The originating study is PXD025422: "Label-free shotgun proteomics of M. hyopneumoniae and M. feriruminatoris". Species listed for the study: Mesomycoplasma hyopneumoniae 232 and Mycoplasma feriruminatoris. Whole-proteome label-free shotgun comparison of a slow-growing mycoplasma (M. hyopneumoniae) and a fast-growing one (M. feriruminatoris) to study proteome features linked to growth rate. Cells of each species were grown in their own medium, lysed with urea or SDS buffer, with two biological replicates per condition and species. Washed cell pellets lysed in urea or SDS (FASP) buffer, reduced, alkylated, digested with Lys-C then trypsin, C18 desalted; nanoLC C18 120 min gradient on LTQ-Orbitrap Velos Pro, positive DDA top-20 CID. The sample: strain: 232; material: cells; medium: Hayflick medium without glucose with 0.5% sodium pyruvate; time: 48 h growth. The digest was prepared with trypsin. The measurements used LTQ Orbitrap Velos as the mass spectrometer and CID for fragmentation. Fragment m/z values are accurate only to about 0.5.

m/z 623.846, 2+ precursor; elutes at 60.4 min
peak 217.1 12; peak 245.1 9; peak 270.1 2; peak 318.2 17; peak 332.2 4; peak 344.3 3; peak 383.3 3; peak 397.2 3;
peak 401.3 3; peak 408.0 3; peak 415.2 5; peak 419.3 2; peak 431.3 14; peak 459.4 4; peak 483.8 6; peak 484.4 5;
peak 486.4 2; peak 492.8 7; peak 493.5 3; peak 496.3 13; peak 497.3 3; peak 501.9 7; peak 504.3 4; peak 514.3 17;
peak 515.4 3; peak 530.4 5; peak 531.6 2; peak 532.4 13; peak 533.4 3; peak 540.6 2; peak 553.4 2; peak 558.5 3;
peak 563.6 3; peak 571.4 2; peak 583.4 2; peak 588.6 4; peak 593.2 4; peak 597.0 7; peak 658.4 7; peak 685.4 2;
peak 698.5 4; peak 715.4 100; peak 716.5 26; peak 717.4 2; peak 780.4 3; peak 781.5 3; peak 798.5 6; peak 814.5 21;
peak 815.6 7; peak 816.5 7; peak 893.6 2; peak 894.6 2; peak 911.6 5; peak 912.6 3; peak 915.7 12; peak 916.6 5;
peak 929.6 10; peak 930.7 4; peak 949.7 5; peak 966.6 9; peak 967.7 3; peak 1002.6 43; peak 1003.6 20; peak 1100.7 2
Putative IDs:
#1 MLSTVGQVIGNK (prob. 0.99)
Modified residues: none | Formula: C53H95N15O17S | Calculated monoisotopic mass: 1245.6751 Da | Matched intensity: 74% | Protein match: DUF1410 domain-containing protein (mhp446, Q600K9) | Protein's organism: Mesomycoplasma hyopneumoniae | Neutral mass: 1245.677 Da | Order not fixed by the main ion series: M1-L2, G10-N11
Ion assignments:
a2: 217.1
b2: 245.1
y3: 318.2
b3: 332.2
b4-H2O: 415.2
y4: 431.3
a5: 504.3
b5-H2O: 514.3
b5-H2O M+1: 515.4
y5: 530.4
b5: 532.4
b5 M+1: 533.4
b6-H2O: 571.4
y6: 658.4
y7: 715.4
y7 M+1: 716.5
b7: 717.4
b8-H2O: 798.5
y8: 814.5
y8 M+1: 815.6
b8: 816.5
b9-H2O: 911.6
y9: 915.7
y9 M+1: 916.6
b9: 929.6
b9 M+1: 930.7
y10: 1002.6
y10 M+1: 1003.6
b11: 1100.7